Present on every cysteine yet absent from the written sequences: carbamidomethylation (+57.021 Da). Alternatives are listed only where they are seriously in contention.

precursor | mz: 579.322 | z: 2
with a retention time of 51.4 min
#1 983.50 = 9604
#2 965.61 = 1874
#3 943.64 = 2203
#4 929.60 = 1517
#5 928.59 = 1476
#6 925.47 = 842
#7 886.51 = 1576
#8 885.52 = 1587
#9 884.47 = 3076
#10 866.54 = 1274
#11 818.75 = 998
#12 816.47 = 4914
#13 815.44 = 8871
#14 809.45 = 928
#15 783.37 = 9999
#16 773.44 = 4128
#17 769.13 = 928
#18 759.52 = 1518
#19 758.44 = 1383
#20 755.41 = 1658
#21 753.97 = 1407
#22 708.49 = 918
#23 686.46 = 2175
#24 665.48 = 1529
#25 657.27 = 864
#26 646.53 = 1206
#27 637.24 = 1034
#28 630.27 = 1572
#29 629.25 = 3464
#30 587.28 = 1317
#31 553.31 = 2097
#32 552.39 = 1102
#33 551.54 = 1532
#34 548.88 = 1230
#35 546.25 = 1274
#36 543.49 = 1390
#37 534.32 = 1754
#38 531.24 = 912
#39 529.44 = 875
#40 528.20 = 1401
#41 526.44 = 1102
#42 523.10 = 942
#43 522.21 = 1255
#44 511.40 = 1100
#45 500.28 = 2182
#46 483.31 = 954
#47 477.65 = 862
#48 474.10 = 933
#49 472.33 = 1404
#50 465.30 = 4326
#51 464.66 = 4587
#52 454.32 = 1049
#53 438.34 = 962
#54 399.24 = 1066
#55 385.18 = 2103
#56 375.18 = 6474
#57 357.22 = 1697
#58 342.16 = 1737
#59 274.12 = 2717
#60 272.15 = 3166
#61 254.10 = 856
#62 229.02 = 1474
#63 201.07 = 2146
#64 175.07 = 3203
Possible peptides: unassigned

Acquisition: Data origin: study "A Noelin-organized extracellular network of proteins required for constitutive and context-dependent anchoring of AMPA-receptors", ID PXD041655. Species listed for the study: Mus musculus and Rattus norvegicus. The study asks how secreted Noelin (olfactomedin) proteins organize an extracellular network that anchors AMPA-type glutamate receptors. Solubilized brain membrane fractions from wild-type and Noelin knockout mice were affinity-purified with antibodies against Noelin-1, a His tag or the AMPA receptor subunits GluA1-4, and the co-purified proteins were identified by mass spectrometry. Sample details: method: Orbitrap Elite, nanoLC-MS/MS, CID top-10, positive; genotype: wild type; treatment: affinity purification with anti-His-tag antibody. Protein cleavage by trypsin. Ion dissociation was performed by CID. MS2 resolution: low (0.5 m/z tolerance).